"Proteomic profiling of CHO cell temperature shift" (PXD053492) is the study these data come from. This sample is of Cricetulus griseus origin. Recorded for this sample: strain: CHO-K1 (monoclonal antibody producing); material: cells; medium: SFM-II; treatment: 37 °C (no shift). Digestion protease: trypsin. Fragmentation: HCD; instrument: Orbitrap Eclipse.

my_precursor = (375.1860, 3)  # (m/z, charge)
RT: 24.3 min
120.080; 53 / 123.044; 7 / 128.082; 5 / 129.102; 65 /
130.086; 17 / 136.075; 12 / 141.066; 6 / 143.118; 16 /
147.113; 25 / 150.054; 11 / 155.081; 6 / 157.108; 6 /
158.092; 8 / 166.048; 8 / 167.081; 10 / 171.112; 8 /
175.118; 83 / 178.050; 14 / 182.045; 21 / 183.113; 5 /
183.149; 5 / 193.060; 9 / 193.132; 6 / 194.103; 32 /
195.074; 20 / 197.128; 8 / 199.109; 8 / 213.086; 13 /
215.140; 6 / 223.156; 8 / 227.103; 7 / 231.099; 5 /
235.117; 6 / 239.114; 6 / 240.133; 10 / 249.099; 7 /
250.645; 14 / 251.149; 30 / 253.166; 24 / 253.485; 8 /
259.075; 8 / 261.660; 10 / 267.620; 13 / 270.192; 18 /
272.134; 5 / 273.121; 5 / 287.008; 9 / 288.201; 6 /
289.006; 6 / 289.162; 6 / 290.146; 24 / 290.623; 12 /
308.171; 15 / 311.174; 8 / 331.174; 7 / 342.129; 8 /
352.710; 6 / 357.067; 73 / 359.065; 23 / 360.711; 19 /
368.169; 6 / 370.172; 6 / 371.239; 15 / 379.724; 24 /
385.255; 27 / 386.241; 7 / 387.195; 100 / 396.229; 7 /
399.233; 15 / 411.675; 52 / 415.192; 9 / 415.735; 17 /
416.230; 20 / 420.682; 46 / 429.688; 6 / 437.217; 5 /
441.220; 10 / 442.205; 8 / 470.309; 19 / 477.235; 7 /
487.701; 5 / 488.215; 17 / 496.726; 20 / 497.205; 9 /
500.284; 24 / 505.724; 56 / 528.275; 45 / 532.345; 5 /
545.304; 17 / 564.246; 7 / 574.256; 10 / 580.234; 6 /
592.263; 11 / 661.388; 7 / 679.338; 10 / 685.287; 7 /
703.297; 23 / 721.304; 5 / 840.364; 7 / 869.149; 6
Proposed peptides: {"EIFSM[Oxidation]LPDR": "55%", "EIFSM[Oxidation]LDPR": "20%"}
The order of two neighbouring residues is in doubt.
Measured neutral mass: 1122.536 Da
Labelled peaks under the best match:
m/z 120.08: imm(F)
m/z 157.11: y1-H2O
m/z 158.09: y1-NH3
m/z 175.12: y1
m/z 194.10: y3(2+)
m/z 215.14: a2
m/z 250.65: y4(2+)
m/z 272.13: y2-H2O
m/z 273.12: y2-NH3
m/z 290.15: y2
m/z 370.17: y3-NH3
m/z 387.20: y3
m/z 477.24: b4
m/z 500.28: y4